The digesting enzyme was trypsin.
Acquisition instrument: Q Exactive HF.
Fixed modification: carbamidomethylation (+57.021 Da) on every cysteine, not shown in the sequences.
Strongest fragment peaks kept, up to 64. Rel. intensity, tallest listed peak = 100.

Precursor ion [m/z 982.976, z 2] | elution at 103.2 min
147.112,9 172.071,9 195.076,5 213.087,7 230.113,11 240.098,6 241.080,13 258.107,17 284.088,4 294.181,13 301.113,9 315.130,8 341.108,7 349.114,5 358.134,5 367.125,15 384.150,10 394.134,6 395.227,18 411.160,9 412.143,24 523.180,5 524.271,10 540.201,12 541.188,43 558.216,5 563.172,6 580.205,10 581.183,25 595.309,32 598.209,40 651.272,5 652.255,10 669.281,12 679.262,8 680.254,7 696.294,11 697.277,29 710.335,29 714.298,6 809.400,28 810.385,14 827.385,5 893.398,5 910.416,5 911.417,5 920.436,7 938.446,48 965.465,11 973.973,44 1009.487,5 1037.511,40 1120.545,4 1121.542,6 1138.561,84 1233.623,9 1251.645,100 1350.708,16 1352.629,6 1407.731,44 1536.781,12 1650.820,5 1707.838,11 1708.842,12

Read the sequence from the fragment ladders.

Precursor neutral mass is 1963.937 Da (m/z 982.976, charge state 2+).

y fragments, read from the C-terminus, starting with one water and one proton (19.018):
y1 147.112: +128.094 = K
y2 294.181: +147.069 = F
y3 395.227: +101.046 = T
y4 524.271: +129.044 = E
y5 595.309: +71.038 = A
y6 710.335: +115.026 = D
y7 809.400: +99.065 = V
y8 938.446: +129.046 = E
y9 1037.511: +99.065 = V
y10 1138.561: +101.050 = T
y11 1251.645: +113.084 = L/I
y12 1350.708: +99.063 = V
y13 1407.731: +57.023 = G
y14 1536.781: +129.050 = E
y15 1650.820: +114.039 = N
y16 1707.838: +57.018 = G
From the final y ion to the whole peptide (MH+): 257.11 = a gap (could be A + W, or E + Q, in either order)

Reading from the N-terminal end, the b series starts at a proton (1.007):
b2 258.107: +257.100 = a gap (could be A + W, or C(+57.02) + P, or E + Q, in either order)
b3 315.130: +57.023 = G
b5 558.216: +243.086 = a gap (could be D + Q, or E + N, or G + W, in either order)
b ion 714.298: +156.082 = a gap (could be R, or G + V, in either order)
b ion 827.385: +113.087 = L/I

Combined: [257.100]GNEGVLTVEVDAETFK. These steps give only the mass of each gap. I and L are not distinguished.

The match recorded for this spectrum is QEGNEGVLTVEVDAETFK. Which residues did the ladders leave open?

QE weighs 257.101, for the gap of 257.100.
Its calculated mass is 1963.937 Da, and the precursor gives 1963.937.

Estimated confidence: very high
Labelled peaks:
- y1, 147.112
- y2, 294.181
- y3, 395.227
- y4, 524.271
- y5, 595.309
- y6, 710.335
- y7, 809.400
- y8, 938.446
- y9, 1037.511
- y10, 1138.561
- y11, 1251.645
- y12, 1350.708
- y13, 1407.731
- y14, 1536.781
- y15, 1650.820
- y16, 1707.838
- b2, 258.107
- b3, 315.130
- b5, 558.216
- b7, 714.298
- b8, 827.385
- y8-H2O, 920.436
- y10-H2O, 1120.545
- y10-NH3, 1121.542
- y11-H2O, 1233.623
- b2-H2O, 240.098
- b2-NH3, 241.080
- b4-H2O, 411.160
- b4-NH3, 412.143
- b5-H2O, 540.201
- b5-NH3, 541.188
- b6-NH3, 598.209
- b7-H2O, 696.294
- b7-NH3, 697.277
- b9-H2O, 910.416
- b9-NH3, 911.417
- b10-H2O, 1009.487
- b13-H2O, 1352.629
- a2, 230.113
- p-H2O(2+), 973.973
- GN internal, 172.071
- EGN internal, 301.113
- GNEG internal, 358.134
- y16 M+1, 1708.842